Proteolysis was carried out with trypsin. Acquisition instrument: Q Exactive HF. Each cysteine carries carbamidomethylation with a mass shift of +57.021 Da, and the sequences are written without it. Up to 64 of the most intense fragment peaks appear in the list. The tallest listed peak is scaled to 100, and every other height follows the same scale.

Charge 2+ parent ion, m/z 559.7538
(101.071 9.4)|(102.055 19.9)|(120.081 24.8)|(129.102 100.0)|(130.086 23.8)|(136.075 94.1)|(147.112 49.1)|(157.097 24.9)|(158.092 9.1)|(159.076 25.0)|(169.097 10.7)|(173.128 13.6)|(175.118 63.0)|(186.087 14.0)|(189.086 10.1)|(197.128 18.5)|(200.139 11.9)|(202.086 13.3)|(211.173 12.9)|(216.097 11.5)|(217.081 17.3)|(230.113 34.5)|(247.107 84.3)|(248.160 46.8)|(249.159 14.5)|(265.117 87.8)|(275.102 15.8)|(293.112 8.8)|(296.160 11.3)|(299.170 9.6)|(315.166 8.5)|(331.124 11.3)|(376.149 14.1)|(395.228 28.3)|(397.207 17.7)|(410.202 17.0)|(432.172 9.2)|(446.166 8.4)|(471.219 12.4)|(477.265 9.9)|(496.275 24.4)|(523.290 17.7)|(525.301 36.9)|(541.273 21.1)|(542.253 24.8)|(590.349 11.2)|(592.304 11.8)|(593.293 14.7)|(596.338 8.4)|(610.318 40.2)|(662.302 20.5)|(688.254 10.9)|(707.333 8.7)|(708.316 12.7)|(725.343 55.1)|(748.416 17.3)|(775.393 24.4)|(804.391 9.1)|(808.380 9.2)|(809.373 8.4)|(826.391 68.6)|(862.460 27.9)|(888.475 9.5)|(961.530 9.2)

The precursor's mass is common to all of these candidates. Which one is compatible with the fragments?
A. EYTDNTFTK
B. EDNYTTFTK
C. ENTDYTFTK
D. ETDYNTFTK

Option A: EYTDNTFTK.

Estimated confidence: firm
Assigned peaks:
mz,ion
129.10,y1-H2O
136.08,imm(Y)
265.12,a2
826.39,y7
725.34,y6
147.11,y1
248.16,y2
610.32,y5
395.23,y3
120.08,imm(F)
496.28,y4
130.09,y1-NH3
102.06,a1
217.08,internal TD
275.10,b2-H2O
593.29,y5-NH3
376.15,b3-H2O
708.32,y6-NH3
592.30,y5-H2O
216.10,internal NT
331.12,internal TDN
189.09,internal TD-CO
432.17,internal TDNT
808.38,y7-H2O
293.11,b2
707.33,y6-H2O